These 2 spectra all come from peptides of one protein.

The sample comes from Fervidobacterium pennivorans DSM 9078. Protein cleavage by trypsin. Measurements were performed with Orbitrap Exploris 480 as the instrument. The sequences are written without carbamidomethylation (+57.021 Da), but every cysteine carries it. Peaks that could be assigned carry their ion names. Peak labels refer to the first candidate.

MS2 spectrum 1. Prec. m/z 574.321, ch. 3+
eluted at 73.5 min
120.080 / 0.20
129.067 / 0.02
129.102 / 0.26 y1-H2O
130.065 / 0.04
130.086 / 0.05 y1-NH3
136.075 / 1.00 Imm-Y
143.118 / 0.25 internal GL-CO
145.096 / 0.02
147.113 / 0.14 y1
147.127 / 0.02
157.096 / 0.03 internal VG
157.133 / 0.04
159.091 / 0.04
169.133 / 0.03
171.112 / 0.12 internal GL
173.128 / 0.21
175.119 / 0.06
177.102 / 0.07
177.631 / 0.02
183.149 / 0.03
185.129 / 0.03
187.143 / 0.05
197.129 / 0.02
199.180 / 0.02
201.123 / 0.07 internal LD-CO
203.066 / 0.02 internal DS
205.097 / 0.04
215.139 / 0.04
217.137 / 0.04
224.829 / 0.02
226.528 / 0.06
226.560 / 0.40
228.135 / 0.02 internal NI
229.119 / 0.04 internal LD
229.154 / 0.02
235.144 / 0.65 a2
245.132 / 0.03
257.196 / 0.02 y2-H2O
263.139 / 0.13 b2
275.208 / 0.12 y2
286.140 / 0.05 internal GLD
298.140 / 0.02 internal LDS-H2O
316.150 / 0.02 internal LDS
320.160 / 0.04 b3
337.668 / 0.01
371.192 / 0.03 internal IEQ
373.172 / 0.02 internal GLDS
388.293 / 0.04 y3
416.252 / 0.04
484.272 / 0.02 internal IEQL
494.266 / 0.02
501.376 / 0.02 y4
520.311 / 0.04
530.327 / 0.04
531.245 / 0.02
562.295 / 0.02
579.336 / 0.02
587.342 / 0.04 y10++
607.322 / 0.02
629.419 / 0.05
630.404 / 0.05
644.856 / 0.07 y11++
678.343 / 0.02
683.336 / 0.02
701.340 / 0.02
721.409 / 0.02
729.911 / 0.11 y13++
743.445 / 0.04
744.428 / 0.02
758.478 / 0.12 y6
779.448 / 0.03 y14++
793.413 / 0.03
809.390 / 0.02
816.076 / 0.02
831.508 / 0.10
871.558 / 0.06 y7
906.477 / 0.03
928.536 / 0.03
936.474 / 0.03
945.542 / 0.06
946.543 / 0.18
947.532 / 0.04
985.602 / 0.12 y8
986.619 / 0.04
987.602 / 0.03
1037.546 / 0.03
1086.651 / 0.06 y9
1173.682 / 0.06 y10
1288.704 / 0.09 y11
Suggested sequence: YVGLDSTNIEQLIKK
Certainty: 99%
Competing matches: none in contention

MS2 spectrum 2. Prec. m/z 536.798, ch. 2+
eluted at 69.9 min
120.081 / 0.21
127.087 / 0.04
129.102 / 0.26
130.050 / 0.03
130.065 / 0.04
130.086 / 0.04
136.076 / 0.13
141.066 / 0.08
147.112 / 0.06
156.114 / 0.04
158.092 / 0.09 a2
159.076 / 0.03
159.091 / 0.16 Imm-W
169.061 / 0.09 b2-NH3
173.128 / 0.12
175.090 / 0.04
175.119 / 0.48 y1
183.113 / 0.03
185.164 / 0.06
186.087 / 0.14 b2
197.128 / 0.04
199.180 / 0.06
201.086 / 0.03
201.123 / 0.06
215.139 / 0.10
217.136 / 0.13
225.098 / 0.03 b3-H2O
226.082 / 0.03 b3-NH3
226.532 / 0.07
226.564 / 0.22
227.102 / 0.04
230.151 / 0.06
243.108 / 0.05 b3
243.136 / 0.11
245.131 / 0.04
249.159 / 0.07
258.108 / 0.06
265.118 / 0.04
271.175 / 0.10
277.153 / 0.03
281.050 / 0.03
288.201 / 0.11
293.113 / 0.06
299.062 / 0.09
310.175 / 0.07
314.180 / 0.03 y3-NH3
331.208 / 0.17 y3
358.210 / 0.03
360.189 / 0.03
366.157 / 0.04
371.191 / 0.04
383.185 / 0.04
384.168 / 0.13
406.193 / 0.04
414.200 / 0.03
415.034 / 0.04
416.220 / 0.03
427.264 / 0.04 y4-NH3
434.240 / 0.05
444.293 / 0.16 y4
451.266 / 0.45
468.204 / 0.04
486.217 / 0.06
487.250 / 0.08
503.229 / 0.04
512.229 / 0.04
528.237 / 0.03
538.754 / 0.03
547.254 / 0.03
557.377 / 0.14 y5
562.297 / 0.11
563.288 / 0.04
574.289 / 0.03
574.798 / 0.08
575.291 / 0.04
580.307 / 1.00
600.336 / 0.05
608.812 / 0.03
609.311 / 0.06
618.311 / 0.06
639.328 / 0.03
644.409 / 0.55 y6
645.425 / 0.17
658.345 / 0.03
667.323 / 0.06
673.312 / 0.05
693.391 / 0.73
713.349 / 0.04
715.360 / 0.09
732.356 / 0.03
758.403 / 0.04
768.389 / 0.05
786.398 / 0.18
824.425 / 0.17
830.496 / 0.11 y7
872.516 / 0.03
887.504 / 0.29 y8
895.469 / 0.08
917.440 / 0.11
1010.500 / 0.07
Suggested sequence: ANGWSLIGVR
Certainty: 99%
Competing matches: none in contention
Likely also present: TKQEIDAMIEYIR, 3+, precursor 537.28. Ions: 230.151 [b2]; 288.201 [y2]; 358.210 [b3]; 451.266 [y3]; 487.250 [b4]; 580.307 [y4]; 600.336 [b5]; 693.391 [y5]; 715.360 [b6]; 786.398 [b7]; 895.469 [y7]; 917.440 [b8]; 1010.500 [y8]

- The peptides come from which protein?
  1-deoxy-D-xylulose-5-phosphate synthase (dxs, H9U9M2).

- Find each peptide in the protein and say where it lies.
  ANGWSLIGVR (525-534), YVGLDSTNIEQLIKK (607-621).

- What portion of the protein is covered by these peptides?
  25/629 residues (4%).